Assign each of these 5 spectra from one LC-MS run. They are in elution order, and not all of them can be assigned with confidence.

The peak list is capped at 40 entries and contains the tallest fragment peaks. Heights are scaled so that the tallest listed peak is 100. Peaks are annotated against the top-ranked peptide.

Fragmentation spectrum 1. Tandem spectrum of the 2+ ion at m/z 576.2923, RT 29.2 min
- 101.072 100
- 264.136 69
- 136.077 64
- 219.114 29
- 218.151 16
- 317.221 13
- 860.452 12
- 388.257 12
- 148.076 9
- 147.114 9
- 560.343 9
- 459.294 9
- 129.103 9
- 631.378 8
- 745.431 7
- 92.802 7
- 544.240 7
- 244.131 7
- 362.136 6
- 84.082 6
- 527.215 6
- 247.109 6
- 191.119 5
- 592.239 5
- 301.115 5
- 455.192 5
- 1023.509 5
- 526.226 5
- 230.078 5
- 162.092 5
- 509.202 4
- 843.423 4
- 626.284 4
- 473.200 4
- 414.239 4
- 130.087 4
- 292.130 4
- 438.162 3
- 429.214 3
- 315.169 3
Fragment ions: 84.082 (K-NH3 immonium); 101.072 (a1); 129.103 (y1-H2O); 130.087 (y1-NH3); 136.077 (Y immonium); 147.114 (y1); 218.151 (y2); 230.078 (int DN); 244.131 (int ATA); 264.136 (a2); 292.130 (b2); 301.115 (int DNA); 315.169 (int ATAA); 317.221 (y3); 388.257 (y4); 459.294 (y5); 560.343 (y6); 592.239 (b5); 631.378 (y7); 745.431 (y8); 843.423 (y9-NH3); 860.452 (y9); 1023.509 (y10)
First choice: [+57.0215]-AYDNATAAVAK (85%); else something else (15%)

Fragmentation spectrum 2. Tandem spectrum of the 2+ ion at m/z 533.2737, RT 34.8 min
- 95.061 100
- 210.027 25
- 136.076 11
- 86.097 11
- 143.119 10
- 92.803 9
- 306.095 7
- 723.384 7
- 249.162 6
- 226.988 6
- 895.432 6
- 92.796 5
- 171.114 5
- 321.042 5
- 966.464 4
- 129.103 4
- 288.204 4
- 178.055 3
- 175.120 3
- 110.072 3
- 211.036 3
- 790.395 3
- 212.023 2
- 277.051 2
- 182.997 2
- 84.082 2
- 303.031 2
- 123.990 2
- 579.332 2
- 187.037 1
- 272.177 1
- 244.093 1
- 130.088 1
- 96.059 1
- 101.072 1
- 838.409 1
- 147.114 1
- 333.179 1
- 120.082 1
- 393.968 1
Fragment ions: 86.097 (L/I immonium); 101.072 (Q immonium); 136.076 (Y immonium); 143.119 (a2); 171.114 (b2); 175.120 (y1); 244.093 (int AGD); 288.204 (y2); 579.332 (y4); 723.384 (y6); 838.409 (y7); 895.432 (y8); 966.464 (y9)
First choice: VAGDGSYQLR (95%)

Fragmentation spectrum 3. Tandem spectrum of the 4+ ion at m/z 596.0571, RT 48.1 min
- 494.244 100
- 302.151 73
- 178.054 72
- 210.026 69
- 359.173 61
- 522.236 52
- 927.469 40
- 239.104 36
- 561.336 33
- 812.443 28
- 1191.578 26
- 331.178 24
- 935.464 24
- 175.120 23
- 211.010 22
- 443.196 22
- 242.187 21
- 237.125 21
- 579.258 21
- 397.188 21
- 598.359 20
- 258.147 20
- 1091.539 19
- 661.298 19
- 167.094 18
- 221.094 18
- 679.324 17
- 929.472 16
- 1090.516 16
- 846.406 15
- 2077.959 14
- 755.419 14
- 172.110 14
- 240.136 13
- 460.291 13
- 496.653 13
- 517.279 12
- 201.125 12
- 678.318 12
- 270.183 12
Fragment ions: 175.120 (y1); 240.136 (int VSA-H2O); 258.147 (int VSA); 460.291 (y4); 561.336 (y5); 661.298 (b6-NH3); 678.318 (b6); 755.419 (y6); 812.443 (y7); 846.406 (b8-H2O); 927.469 (y8); 929.472 (y18-NH3++); 935.464 (b9); 1090.516 (y9); 1091.539 (b11); 1191.578 (y10)
First choice: KYSQGNVSAVGVTYDGH[+57.0215]TALTR (75%); else something else (25%)

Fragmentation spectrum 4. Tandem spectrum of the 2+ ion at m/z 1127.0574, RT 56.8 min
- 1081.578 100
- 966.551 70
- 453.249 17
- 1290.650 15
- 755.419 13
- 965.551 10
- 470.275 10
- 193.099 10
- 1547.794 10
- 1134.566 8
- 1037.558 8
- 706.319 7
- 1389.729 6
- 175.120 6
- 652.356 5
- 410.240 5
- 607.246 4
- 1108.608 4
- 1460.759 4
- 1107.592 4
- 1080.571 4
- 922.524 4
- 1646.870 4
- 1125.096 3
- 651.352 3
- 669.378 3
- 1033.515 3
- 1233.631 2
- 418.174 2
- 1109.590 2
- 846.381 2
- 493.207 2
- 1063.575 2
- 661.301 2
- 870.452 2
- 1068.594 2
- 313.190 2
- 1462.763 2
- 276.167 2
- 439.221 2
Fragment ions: 175.120 (y1); 193.099 (a1); 276.167 (y2); 418.174 (b3-H2O); 493.207 (b4); 607.246 (b5); 706.319 (b6); 755.419 (y7); 846.381 (b8-H2O); 870.452 (y8); 1033.515 (y9); 1134.566 (y10); 1233.631 (y11); 1290.650 (y12); 1389.729 (y13); 1460.759 (y14); 1547.794 (y15); 1646.870 (y16)
First choice: [+57.0215]-YSQGNVSAVGVTYDGHTALTR (75%); else something else (25%)

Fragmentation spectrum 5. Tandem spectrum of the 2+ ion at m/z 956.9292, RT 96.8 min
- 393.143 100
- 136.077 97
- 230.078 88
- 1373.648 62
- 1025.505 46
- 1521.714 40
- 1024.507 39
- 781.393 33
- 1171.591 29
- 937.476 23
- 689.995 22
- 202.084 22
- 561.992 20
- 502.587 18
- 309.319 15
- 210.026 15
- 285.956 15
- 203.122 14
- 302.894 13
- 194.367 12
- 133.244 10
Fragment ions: 136.077 (Y immonium); 202.084 (a2); 230.078 (b2); 393.143 (b3); 781.393 (y6); 937.476 (y8); 1024.507 (y9); 1025.505 (y9 M+1); 1171.591 (y10); 1373.648 (y12)
First choice: NDYFSDFSGVYSQIS[+27.9949]R (20%); else NDYFSDFSGVYS[+27.9949]QISR (20%); else something else (60%)

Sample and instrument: Digestion was done with trypsin. Spectra from Q Exactive, fragmentation method HCD.